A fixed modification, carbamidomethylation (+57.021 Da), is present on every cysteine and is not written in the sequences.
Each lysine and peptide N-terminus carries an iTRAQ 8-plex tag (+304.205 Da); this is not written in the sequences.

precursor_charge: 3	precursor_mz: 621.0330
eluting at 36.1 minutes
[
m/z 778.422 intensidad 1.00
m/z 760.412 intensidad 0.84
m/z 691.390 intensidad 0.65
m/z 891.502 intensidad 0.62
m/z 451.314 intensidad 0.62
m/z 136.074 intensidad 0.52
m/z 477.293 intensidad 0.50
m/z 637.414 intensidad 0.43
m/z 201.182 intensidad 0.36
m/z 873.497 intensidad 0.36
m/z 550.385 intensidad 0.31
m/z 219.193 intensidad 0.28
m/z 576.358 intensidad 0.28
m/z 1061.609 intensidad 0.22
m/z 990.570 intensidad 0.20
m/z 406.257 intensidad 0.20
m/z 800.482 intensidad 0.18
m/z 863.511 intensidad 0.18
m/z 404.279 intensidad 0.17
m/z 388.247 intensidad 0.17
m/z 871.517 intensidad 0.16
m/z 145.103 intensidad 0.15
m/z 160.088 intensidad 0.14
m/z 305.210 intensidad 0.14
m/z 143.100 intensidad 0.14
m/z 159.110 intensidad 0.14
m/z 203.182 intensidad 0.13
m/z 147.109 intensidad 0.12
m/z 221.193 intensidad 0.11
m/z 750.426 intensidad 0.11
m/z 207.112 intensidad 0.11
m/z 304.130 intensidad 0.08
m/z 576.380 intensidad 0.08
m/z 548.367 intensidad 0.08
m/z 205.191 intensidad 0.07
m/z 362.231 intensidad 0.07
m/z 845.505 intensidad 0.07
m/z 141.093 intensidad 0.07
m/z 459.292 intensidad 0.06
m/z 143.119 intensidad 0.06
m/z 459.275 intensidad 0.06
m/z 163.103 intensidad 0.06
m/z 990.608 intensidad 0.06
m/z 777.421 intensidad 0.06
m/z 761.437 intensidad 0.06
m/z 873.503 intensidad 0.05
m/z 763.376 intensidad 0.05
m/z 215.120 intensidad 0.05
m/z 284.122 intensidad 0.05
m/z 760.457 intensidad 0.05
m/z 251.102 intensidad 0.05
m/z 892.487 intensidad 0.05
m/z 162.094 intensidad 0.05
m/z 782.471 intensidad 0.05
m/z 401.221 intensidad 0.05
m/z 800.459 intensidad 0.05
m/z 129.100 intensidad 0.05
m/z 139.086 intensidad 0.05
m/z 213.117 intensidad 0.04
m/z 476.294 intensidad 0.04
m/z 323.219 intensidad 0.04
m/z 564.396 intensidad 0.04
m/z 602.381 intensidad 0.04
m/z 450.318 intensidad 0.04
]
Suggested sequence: TAVDSLVAYSVK
P(correct): 0.99
Modifications: only the fixed ones
Calculated mass: 1860.0818 Da
Matched intensity: 68%
Bond coverage: 11 of 11
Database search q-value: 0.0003
From protein: Cytoskeleton-associated protein 4 (Ckap4, Q8BMK4)
Residues: 528-539
Observed mass: 1860.077 Da
Peak assignments: 451.314 y1 | 550.385 y2 | 637.414 y3 | 800.482 y4 | 871.517 y5 | 406.257 b1 | 477.293 b2 | 576.358 b3 | 691.390 b4 | 778.422 b5 | 891.502 b6 | 990.570 b7 | 1061.609 b8 | 782.471 y4-H2O | 459.292 b2-H2O | 760.412 b5-H2O | 873.497 b6-H2O | 548.367 a3 | 750.426 a5 | 863.511 a6 | 251.102 internal-YS | 136.074 immonium Y | 305.210 tag ion

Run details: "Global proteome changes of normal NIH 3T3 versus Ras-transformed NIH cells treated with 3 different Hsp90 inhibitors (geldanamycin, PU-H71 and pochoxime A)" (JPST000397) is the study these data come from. The sample originates from Mus musculus. Conditions of this sample: material: cultured fibroblast cells; time: 24 h treatment; medium: DMEM with 10% fetal bovine serum; mixed in run: normal NIH-3T3 and Ras-transformed NIH-3T3 cells treated with vehicle (DMSO), geldanamycin, PU-H71 or pochoxime A. The digesting enzyme was trypsin. The measurements were made on TripleTOF 5600.